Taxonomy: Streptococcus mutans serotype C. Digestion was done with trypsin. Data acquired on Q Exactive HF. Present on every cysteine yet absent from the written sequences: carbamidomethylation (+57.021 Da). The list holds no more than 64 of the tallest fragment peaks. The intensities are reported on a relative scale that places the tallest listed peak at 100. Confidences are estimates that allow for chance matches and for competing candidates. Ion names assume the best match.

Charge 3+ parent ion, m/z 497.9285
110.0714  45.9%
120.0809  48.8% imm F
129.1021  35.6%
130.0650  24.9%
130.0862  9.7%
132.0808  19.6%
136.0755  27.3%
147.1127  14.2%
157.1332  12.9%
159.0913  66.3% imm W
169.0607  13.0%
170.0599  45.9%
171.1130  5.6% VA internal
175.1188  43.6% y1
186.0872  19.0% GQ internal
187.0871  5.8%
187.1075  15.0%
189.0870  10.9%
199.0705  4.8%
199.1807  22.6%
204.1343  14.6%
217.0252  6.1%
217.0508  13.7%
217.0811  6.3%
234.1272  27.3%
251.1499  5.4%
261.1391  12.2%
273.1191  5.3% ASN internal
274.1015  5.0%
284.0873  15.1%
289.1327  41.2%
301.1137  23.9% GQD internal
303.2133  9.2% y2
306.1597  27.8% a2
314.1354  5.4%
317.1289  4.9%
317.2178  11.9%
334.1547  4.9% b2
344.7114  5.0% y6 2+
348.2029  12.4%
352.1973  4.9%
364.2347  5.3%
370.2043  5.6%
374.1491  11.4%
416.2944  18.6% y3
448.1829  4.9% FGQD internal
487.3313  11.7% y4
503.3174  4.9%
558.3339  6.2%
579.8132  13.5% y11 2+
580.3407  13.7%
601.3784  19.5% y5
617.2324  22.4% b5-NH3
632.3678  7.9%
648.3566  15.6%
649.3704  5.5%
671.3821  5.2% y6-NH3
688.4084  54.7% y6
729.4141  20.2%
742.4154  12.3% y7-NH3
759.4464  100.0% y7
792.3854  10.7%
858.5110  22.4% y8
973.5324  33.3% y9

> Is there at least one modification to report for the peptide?
Modifications to report: none.

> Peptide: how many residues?
13 residues long.

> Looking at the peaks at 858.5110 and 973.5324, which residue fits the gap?
The match is aspartate (D): gap 115.0214, residue mass 115.0269.

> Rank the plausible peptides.
WFGQDVASNAIKR (confident, 99%)

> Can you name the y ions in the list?
y1, y2, y3, y4, y5, y6, y7, y8, y9 and y11.

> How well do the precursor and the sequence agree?
Error +0.4 ppm vs. calculated m/z 497.9283.